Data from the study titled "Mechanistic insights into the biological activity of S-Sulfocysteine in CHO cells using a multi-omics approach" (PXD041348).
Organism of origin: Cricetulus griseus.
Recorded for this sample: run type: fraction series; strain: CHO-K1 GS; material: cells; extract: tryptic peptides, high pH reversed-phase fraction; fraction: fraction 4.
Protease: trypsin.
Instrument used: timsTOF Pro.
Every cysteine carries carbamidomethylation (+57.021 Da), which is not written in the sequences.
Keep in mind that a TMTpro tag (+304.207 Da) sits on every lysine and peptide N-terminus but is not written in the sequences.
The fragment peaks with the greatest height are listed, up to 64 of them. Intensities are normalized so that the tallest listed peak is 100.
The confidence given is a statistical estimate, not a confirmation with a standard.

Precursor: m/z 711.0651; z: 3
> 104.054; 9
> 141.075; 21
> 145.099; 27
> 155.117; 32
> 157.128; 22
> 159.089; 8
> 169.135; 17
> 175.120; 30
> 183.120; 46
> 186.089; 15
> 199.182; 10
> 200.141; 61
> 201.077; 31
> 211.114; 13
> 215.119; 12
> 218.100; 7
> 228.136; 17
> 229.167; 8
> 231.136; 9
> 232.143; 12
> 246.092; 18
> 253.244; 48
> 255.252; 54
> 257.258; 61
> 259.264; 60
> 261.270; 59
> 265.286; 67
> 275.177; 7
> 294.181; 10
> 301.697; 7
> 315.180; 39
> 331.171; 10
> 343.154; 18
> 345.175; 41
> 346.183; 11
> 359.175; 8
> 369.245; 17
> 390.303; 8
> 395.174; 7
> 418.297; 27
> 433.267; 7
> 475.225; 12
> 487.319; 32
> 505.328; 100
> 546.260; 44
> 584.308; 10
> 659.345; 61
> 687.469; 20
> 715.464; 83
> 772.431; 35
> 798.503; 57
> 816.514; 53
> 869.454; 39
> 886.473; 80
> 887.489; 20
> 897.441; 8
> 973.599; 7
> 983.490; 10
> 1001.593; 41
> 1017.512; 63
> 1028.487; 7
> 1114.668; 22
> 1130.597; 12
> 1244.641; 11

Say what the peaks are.
  175.120 y1 +R
  232.143 y2 +G
  346.183 y3 +N
  475.225 y4 +E
  546.260 y5 +A
  659.345 y6 +L
  772.431 y7 +L
  886.473 y8 +N
  1017.512 y9 +M
  1130.597 y10 +L
  1244.641 y11 +N
  418.297 b1 +L
  505.328 b2 +S
  715.464 b4 +PL
  816.514 b5 +T
  1001.593 b7 +AN
  1114.668 b8 +L
  869.454 y8-NH3
  487.319 b2-H2O
  798.503 b5-H2O
  390.303 a1
  687.469 a4
  973.599 a7
  186.089 int. AN
  200.141 int. NL-CO
  228.136 int. NL
  246.092 int. MN
  359.175 int. NLM
  104.054 immonium M

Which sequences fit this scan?
LSPLTANLMNLLAENGR - 99%

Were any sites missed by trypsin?
It has none.